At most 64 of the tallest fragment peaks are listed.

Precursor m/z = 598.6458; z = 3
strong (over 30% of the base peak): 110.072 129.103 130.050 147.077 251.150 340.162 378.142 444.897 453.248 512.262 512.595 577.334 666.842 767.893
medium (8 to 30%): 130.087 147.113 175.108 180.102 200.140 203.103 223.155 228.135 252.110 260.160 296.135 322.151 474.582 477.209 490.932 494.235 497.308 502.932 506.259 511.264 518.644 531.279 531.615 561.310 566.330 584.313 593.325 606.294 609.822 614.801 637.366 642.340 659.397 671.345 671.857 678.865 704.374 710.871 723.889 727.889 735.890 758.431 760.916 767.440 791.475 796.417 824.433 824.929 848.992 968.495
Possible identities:
* TTHLIAKEEM[Oxidation]IHNLQ	high
Formula: C77H128N22O25S | Theoretical neutral mass: 1792.9142 Da | Bond coverage: 9 of 14 | Source protein: 26S proteasome non-ATPase regulatory subunit 12 (PSMD12, O00232) | Location: 442-456 | Organism: Homo sapiens | Observed mass: 1792.916 Da | Order not fixed by the main ion series: K7-I11
Labelled peaks: imm(H) at 110.072 | y1-NH3 at 130.050 | y1 at 147.077 | a2 at 175.108 | internal AK at 200.140 | b2 at 203.103 | internal HL-CO at 223.155 | internal NL at 228.135 | internal HL at 251.150 | internal HN at 252.110 | y2 at 260.160 | b3-H2O at 322.151 | b3 at 340.162 | b4 at 453.248 | y4-NH3 at 494.235 | y4 at 511.264 | y13³⁺ at 531.279 | y13³⁺+i at 531.615 | b5 at 566.330 | y10-NH3²⁺ at 606.294 | y10²⁺ at 614.801 | b6 at 637.366 | b11²⁺ at 642.340 | y11²⁺ at 671.345 | b12²⁺ at 710.871 | y12²⁺ at 727.889 | b13²⁺ at 767.893 | y13²⁺ at 796.417 | b14²⁺ at 824.433 | b14²⁺+i at 824.929

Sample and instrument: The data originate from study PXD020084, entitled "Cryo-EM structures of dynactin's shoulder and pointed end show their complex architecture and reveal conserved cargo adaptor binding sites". This one is from Homo sapiens. Structural study of the dynactin complex combining cryo-EM with crosslinking mass spectrometry to build models of the shoulder and pointed end. Purified dynactin was crosslinked with BS3, digested, and crosslinked peptides were enriched by strong cation exchange and size exclusion chromatography fractionation before LC-MS/MS; crosslinks support subunit assignment. The sample: run type: fraction series; material: purified dynactin complex from brain; treatment: BS3 crosslinking; dose: 1.5 mM BS3; time: 2 hours crosslinking at 4 °C; extract: strong cation exchange crosslink enrichment; fraction: SCX fractions 22-23. Digestion of the proteins employed trypsin. Tandem mass spectra were obtained on Orbitrap Fusion Lumos.